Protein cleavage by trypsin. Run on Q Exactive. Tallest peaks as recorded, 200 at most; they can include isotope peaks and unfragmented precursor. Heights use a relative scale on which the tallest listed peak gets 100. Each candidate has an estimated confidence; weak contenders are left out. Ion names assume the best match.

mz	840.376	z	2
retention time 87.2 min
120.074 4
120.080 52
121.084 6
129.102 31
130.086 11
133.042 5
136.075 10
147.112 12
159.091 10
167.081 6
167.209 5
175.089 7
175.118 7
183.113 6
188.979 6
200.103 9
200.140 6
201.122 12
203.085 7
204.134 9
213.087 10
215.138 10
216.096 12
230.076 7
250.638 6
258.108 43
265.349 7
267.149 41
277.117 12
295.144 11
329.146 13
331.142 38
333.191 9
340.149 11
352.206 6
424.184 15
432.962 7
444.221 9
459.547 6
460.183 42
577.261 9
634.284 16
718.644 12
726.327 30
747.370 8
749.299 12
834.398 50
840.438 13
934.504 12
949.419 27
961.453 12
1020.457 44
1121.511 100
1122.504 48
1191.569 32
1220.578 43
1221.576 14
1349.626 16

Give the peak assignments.
129.102 = y1-H2O | 130.086 = y1-NH3 | 147.112 = y1 | 159.091 = Imm-W | 175.089 = a2 | 183.113 = internal VT-H2O | 200.103 = internal AQ | 201.122 = internal VT | 203.085 = b2 | 258.108 = internal QE | 329.146 = internal AQE | 331.142 = b3 | 333.191 = y2 | 444.221 = y3-H2O | 460.183 = b4 | 577.261 = y4 | 634.284 = y5 | 747.370 = y6 | 834.398 = y7 | 949.419 = y8 | 1020.457 = y9 | 1121.511 = y10 | 1122.504 = y10 M+1 | 1220.578 = y11 | 1221.576 = y11 M+1 | 1349.626 = y12

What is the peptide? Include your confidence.
MAQEVTADSLGDEWK (very likely, 90%)

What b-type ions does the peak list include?
b2, b3 and b4.

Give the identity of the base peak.
The ion observed at m/z 1121.511 is y10. It represents the last 10 residues (TADSLGDEWK), charge 1+.

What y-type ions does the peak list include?
y1, y2, y4, y5, y6, y7, y8, y9, y10, y11 and y12.

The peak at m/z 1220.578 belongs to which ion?
The ion observed at m/z 1220.578 is y11. It represents the last 11 residues (VTADSLGDEWK), charge 1+.